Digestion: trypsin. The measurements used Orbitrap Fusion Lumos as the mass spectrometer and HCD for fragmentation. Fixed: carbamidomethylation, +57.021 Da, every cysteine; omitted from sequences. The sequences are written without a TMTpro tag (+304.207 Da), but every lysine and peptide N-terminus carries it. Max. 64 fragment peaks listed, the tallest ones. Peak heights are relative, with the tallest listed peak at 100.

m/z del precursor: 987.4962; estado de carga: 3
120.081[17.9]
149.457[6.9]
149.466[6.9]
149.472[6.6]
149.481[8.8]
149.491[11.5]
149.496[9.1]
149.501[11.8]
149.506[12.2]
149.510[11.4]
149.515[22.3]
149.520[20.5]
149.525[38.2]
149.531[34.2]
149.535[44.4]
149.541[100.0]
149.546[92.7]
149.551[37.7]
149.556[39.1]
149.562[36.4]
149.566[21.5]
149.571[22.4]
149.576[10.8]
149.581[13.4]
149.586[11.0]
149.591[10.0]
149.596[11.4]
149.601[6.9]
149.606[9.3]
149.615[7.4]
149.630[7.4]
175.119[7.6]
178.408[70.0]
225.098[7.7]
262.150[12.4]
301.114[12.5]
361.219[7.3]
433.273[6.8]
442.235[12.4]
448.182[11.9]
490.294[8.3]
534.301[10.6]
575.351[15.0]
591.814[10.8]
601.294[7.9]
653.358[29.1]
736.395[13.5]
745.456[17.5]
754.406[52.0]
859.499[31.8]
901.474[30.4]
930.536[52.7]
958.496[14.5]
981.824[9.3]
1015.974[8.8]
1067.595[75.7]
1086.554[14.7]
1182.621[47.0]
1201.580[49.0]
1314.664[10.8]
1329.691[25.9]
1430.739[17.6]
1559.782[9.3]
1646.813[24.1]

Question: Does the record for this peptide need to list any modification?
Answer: Yes. Modification list: deamidation on N15.

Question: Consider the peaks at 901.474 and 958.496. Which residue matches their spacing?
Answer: The gap equals 57.022 and corresponds to glycine (G), which has a residue mass of 57.021.

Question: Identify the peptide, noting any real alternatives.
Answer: GAGYTFGQDISETFN[+0.9840]HANGLTLVSR (prob. 0.99)

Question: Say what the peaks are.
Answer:
120.081: F immonium
175.119: y1
262.150: y2
301.114: GQD internal
361.219: y3
433.273: b2
448.182: FGQD internal
490.294: b3
534.301: y10^2+
575.351: y5
591.814: y11^2+
653.358: b4
736.395: b5-H2O
745.456: y7
754.406: b5
859.499: y8
901.474: b6
930.536: y9
958.496: b7
981.824: precursor-NH3^3+
1015.974: b16^2+
1067.595: y10
1086.554: b8
1182.621: y11
1201.580: b9
1314.664: b10
1329.691: y12
1430.739: y13
1559.782: y14
1646.813: y15